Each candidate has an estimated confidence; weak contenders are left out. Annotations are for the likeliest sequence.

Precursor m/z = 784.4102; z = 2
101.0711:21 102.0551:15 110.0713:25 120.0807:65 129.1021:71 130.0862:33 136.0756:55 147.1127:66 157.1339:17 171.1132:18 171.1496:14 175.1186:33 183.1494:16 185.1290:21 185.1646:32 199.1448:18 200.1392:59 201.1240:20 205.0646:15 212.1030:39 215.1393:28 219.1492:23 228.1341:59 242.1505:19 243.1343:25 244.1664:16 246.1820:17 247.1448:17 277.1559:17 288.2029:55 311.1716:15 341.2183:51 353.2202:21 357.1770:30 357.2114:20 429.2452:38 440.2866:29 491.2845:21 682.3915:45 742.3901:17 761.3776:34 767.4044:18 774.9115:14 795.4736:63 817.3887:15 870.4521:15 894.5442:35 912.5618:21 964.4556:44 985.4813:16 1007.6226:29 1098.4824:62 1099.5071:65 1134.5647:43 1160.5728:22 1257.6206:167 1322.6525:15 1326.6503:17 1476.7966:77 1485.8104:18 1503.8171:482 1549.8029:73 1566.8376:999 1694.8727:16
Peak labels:
* 147.1127 = y1+
* 246.1820 = y2+
* 491.2845 = y5+
* 817.3887 = b7+
* 964.4556 = b8+
* 1134.5647 = b10+
* 1322.6525 = b12+
* 129.1021 = y1-H2O+
* 130.0862 = y1-NH3+
* 102.0551 = Imm-E
* 120.0807 = Imm-F
Peptide call: M(ox)REIAEAFLGSTVK
Match probability: 0.90
Modifications: oxidation on M1
Mass error: -1.1 ppm
Backbone bonds with an ion: 6 of 13
Neutral mass: 1566.806 Da

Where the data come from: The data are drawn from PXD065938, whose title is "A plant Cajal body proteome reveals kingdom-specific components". The origin of the sample is Nicotiana benthamiana. The protein sample was treated with trypsin for digestion. These are deconvoluted peaks, so an ion of higher charge, the precursor included, can appear at its 1+ m/z.